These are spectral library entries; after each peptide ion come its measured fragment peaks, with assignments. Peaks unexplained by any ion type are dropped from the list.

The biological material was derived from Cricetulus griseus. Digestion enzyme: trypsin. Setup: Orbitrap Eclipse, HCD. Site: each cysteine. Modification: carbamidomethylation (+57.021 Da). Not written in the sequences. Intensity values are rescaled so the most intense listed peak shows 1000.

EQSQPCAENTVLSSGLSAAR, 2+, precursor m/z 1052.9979
175.12 61 "y1"
216.10 136 "int. QS"
240.10 348 "b2-H2O"
246.15 42 "y2"
258.11 169 "b2"
317.19 46 "y3"
326.15 101 "int. QSQ-H2O"
327.13 152 "b3-H2O"
329.13 67 "int. PCA"
344.16 110 "int. QSQ"
345.14 43 "b3"
404.22 91 "y4"
455.19 113 "b4-H2O"
458.17 113 "int. PCAE"
473.20 71 "b4"
517.31 27 "y5"
572.21 71 "int. PCAEN"
574.33 107 "y6"
643.35 17 "y7-H2O"
661.36 130 "y7"
748.39 355 "y8"
783.32 24 "b7-H2O"
801.33 33 "b7"
807.90 49 "y16-H2O++"
808.39 82 "y16-NH3++"
816.90 509 "y16++"
861.48 371 "y9"
871.93 67 "y17-H2O++"
930.37 27 "b8"
960.55 165 "y10"
1061.59 134 "y11"
1158.61 30 "y12-NH3"
1175.64 188 "y12"
1304.67 187 "y13"
1358.71 18 "y14-NH3"
1375.72 136 "y14"
1535.75 60 "y15"
1614.82 35 "y16-H2O"
1615.78 65 "y16-NH3"
1632.80 1000 "y16"
1847.88 40 "y18"
Estimated probability: 99%